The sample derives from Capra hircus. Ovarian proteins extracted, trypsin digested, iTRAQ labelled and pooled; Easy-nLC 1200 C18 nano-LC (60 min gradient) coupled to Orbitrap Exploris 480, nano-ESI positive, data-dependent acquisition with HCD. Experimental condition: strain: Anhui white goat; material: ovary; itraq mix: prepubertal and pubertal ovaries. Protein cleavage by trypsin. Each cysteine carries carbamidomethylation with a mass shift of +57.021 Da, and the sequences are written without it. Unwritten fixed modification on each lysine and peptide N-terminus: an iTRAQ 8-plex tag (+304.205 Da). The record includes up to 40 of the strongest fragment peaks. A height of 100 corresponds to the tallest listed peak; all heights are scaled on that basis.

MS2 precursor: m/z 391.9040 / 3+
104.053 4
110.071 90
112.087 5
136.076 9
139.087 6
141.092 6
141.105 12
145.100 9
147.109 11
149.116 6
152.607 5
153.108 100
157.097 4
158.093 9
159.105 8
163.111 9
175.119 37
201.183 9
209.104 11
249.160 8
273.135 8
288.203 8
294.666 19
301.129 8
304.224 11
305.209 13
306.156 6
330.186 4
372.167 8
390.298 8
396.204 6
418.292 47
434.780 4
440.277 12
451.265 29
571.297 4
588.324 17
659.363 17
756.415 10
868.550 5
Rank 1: LPAHYLR - 99%
Mods: only the fixed ones | Elemental formula: C48[13C]7H88N15[15N]O12 | Theoretical neutral mass: 1172.6973 Da | Share of listed intensity explained: 58% | Backbone bonds with an ion: 6 of 6 | Source protein: Large ribosomal subunit protein bL28m (MRPL28, A0A8C2R8R9) | Position in protein: 43-49 | Species: Capra hircus | Precursor neutral mass: 1172.690 Da
Assignments:
ion	m/z
imm(H)	110.071
imm(R-NH3)	112.087
imm(Y)	136.076
y1-NH3+	158.093
y1+	175.119
int(AH)	209.104
int(HY-CO)	273.135
y2+	288.203
y4++	294.666
int(HY)	301.129
int(PAH)	306.156
y5++	330.186
int(AHY)	372.167
a1+	390.298
b1+	418.292
y3+	451.265
y4-NH3+	571.297
y4+	588.324
y5+	659.363
y6+	756.415